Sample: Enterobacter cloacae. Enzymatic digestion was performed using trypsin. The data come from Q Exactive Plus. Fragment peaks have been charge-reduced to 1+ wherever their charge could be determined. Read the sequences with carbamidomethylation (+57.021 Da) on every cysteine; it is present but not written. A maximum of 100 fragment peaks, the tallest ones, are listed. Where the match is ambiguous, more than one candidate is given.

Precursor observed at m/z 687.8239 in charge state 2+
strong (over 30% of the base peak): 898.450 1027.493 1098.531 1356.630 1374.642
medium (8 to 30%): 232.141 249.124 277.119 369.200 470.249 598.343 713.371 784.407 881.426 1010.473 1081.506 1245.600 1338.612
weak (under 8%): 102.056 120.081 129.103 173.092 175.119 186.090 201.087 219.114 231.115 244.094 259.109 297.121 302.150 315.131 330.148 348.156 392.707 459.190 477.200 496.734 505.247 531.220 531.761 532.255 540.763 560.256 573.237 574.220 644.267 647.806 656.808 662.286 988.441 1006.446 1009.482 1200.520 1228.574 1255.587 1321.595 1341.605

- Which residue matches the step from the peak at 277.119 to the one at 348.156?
  They sit 71.037 apart, and that matches alanine (A) (residue mass 71.037).

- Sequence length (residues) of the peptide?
  Peptide length = 12 residues.

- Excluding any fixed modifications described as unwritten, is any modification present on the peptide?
  No modification to report.

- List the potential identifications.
  EFAENADKTHGR
Assignment confidence: 99%

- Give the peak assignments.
  102.056 = a1, 120.081 = imm F, 173.092 = internal AE-28, 175.119 = y1, 186.090 = internal NA, 201.087 = internal AE, 219.114 = internal FA, 232.141 = y2, 244.094 = internal EN, 249.124 = a2, 259.109 = b2-18, 277.119 = b2, 297.121 = internal AEN-18, 315.131 = internal AEN, 330.148 = b3-18, 348.156 = b3, 369.200 = y3, 392.707 = y7^2+, 459.190 = b4-18, 470.249 = y4, 477.200 = b4, 505.247 = y9-18^2+, 540.763 = y10-18^2+, 573.237 = b5-18, 574.220 = b5-17, 598.343 = y5, 644.267 = b6-18, 662.286 = b6, 713.371 = y6, 784.407 = y7, 881.426 = y8-17, 898.450 = y8, 988.441 = b9-18, 1006.446 = b9, 1009.482 = y9-18, 1010.473 = y9-17, 1027.493 = y9, 1081.506 = y10-17, 1098.531 = y10, 1200.520 = b11, 1228.574 = y11-17, 1245.600 = y11, 1374.642 = parent

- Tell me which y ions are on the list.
  y1, y2, y3, y4, y5, y6, y7, y8, y9, y10 and y11.

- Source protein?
  nitrate reductase (quinone) (narG, A0A0M7FS74), residues 525 to 536; the same sequence is also encoded elsewhere (other genes: 8).

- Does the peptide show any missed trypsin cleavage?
  1 left uncut: after K8.

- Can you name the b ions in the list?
  b2, b3, b4, b6, b9 and b11.